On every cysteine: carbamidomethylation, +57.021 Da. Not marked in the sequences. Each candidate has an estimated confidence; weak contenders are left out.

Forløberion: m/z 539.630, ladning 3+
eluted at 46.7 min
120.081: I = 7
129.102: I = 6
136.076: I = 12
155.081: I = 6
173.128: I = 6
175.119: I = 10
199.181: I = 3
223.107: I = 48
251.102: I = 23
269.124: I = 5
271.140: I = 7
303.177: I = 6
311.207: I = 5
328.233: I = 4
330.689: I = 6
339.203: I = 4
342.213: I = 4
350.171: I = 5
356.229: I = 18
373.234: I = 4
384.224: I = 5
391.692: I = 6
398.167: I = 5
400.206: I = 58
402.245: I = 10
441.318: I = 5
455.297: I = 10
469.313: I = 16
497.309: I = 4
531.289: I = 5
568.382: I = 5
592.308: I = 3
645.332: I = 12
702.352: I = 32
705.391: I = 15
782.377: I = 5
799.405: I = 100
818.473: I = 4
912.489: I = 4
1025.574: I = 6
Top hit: SYVK[GG]LIPGNEVQR [almost certain, 99%]
Modified residues: a diglycine remnant of ubiquitin on K4
Formula: C71H117N21O22
Calculated monoisotopic mass: 1615.8682 Da
Intensity explained: 88%
Residues the ladder does not order: S1-Y2
Interpreted peaks: 175.119 -> y1+ +R; 303.177 -> y2+ +Q; 402.245 -> y3+ +V; 531.289 -> y4+ +E; 645.332 -> y5+ +N; 702.352 -> y6+ +G; 799.405 -> y7+ +P; 400.206 -> y7++; 912.489 -> y8+ +I; 1025.574 -> y9+ +L; 251.102 -> b2+ +SY; 350.171 -> b3+ +V; 592.308 -> b4+ +K[GG]; 705.391 -> b5+ +L; 818.473 -> b6+ +I; 782.377 -> y7-NH3+; 391.692 -> y7-NH3++; 223.107 -> a2+; 155.081 -> internal PG; 269.124 -> internal PGN; 328.233 -> internal K[GG]L-CO; 342.213 -> internal VK[GG]; 356.229 -> internal K[GG]L; 398.167 -> internal PGNE; 455.297 -> internal VK[GG]L; 469.313 -> internal K[GG]LI; 568.382 -> internal VK[GG]LI; 136.076 -> Imm-Y

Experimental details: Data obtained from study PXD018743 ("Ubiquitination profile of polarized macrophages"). The specimen is from Mus musculus. Recorded for this sample: material: macrophages; treatment: interleukin-4; extract: K-ε-GG ubiquitin remnant peptide enrichment. For digestion, trypsin was used. How were the spectra acquired? On Q Exactive, using HCD.